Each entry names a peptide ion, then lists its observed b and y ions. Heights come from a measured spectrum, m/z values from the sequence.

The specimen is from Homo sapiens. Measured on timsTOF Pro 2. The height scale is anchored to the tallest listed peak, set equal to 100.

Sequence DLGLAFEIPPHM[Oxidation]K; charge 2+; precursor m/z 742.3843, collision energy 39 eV
mz=625.313 int=100 <y5>
mz=617.329 int=33 <b6>
mz=286.140 int=31 <b3>
mz=1014.508 int=30 <y8>
mz=399.224 int=27 <b4>
mz=528.260 int=18 <y4>
mz=470.261 int=17 <b5>
mz=738.397 int=17 <y6>
mz=431.207 int=8 <y3>
mz=746.372 int=8 <b7>
mz=859.456 int=7 <b8>

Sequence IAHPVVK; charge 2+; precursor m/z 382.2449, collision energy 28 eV
mz=442.302 int=100 <y4>
mz=322.187 int=50 <b3>
mz=419.240 int=46 <b4>
mz=246.181 int=39 <y2>
mz=650.398 int=28 <y6>
mz=579.361 int=11 <y5>

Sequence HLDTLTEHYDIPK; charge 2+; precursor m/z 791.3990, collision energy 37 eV
mz=251.150 int=100 <b2>
mz=244.166 int=48 <y2>
mz=472.277 int=41 <y4>
mz=357.250 int=36 <y3>
mz=467.225 int=36 <b4>
mz=635.340 int=35 <y5>
mz=1115.573 int=34 <y9>
mz=366.177 int=33 <b3>
mz=1331.648 int=27 <y11>
mz=810.399 int=23 <b7>
mz=1002.489 int=21 <y8>
mz=1225.548 int=21 <b10>
mz=772.399 int=9 <y6>
mz=947.458 int=9 <b8>
mz=1216.621 int=9 <y10>
mz=1338.632 int=9 <b11>

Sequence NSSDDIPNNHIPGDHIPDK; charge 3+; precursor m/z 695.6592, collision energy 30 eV
mz=727.363 int=100 <y13++>
mz=841.418 int=92 <y15++>
mz=678.836 int=88 <y12++>
mz=519.168 int=82 <b5>
mz=985.964 int=72 <y18++>
mz=359.193 int=65 <y3>
mz=609.336 int=63 <y5>
mz=898.932 int=51 <y16++>
mz=942.448 int=32 <y17++>
mz=632.252 int=17 <b6>
mz=878.437 int=17 <y8>

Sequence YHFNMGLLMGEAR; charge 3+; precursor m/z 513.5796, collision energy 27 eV
mz=432.220 int=100 <y4>
mz=563.261 int=98 <y5>
mz=863.387 int=70 <b7>
mz=562.241 int=56 <b4>
mz=676.345 int=51 <y6>
mz=750.303 int=41 <b6>
mz=301.130 int=39 <b2>
mz=375.655 int=36 <b6++>
mz=281.624 int=32 <b4++>
mz=375.199 int=27 <y3>
mz=693.281 int=25 <b5>
mz=246.156 int=24 <y2>
mz=432.197 int=22 <b7++>
mz=448.198 int=21 <b3>
mz=347.144 int=18 <b5++>
mz=789.429 int=15 <y7>
mz=977.491 int=13 <y9>
mz=976.471 int=11 <b8>
mz=1107.511 int=5 <b9>

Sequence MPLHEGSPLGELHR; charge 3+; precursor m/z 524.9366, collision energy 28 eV
mz=611.326 int=100 <y5>
mz=411.235 int=64 <y7++>
mz=752.340 int=61 <b7>
mz=631.316 int=52 <b12++>
mz=724.410 int=52 <y6>
mz=481.742 int=51 <b9++>
mz=312.178 int=48 <y2>
mz=425.262 int=46 <y3>
mz=362.709 int=45 <y6++>
mz=425.200 int=41 <b8++>
mz=306.167 int=40 <y5++>
mz=510.253 int=39 <b10++>
mz=574.774 int=36 <b11++>
mz=721.381 int=36 <y13++>
mz=483.262 int=35 <y9++>
mz=821.463 int=35 <y7>
mz=672.855 int=34 <y12++>
mz=554.305 int=32 <y4>
mz=1094.559 int=29 <y10>
mz=608.286 int=26 <b5>
mz=333.157 int=23 <b6++>
mz=547.783 int=20 <y10++>
mz=965.516 int=19 <y9>
mz=616.313 int=18 <y11++>
mz=665.308 int=16 <b6>
mz=229.101 int=8 <b2>
mz=342.185 int=7 <b3>
mz=479.243 int=7 <b4>

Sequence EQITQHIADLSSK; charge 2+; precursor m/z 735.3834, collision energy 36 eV
mz=600.299 int=100 <b5>
mz=258.108 int=87 <b2>
mz=620.325 int=87 <y6>
mz=870.468 int=78 <y8>
mz=434.261 int=77 <y4>
mz=321.177 int=61 <y3>
mz=371.193 int=60 <b3>
mz=737.358 int=59 <b6>
mz=549.288 int=52 <y5>
mz=1099.574 int=46 <y10>
mz=472.240 int=43 <b4>
mz=1149.590 int=32 <b10>
mz=1323.654 int=29 <b12>
mz=234.145 int=28 <y2>
mz=998.527 int=28 <y9>
mz=1036.506 int=28 <b9>
mz=850.442 int=26 <b7>
mz=733.409 int=25 <y7>
mz=921.479 int=23 <b8>

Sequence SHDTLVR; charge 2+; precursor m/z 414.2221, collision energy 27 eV
mz=603.346 int=100 <y5>
mz=488.319 int=54 <y4>
mz=225.098 int=15 <b2>
mz=340.125 int=13 <b3>
mz=441.173 int=12 <b4>
mz=387.271 int=8 <y3>
mz=554.257 int=6 <b5>
mz=740.405 int=5 <y6>
mz=274.187 int=5 <y2>
mz=653.325 int=4 <b6>

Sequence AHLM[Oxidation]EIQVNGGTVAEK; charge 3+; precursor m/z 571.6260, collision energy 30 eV
mz=598.265 int=100 <b5>
mz=775.394 int=88 <y8>
mz=356.178 int=54 <b6++>
mz=469.223 int=51 <b4>
mz=274.158 int=50 <y5++>
mz=583.785 int=42 <b11++>
mz=347.193 int=39 <y3>
mz=711.349 int=38 <b6>
mz=661.352 int=36 <y7>
mz=839.408 int=33 <b7>
mz=420.208 int=31 <b7++>
mz=604.330 int=31 <y6>
mz=821.417 int=31 <y15++>
mz=209.103 int=29 <b2>
mz=696.345 int=28 <y13++>
mz=446.261 int=25 <y4>
mz=469.742 int=24 <b8++>
mz=938.476 int=23 <b8>
mz=547.309 int=22 <y5>
mz=276.155 int=21 <y2>
mz=322.187 int=18 <b3>
mz=388.201 int=14 <y8++>
mz=874.463 int=14 <y9>
mz=555.274 int=13 <b10++>
mz=1002.521 int=7 <y10>
mz=634.309 int=6 <b12++>
mz=1052.519 int=6 <b9>

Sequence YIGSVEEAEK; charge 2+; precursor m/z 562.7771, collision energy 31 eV
mz=848.400 int=100 <y8>
mz=347.193 int=98 <y3>
mz=704.346 int=73 <y6>
mz=476.235 int=62 <y4>
mz=276.155 int=41 <y2>
mz=605.278 int=41 <y5>
mz=978.441 int=39 <b9>
mz=849.399 int=36 <b8>
mz=791.378 int=34 <y7>
mz=421.208 int=31 <b4>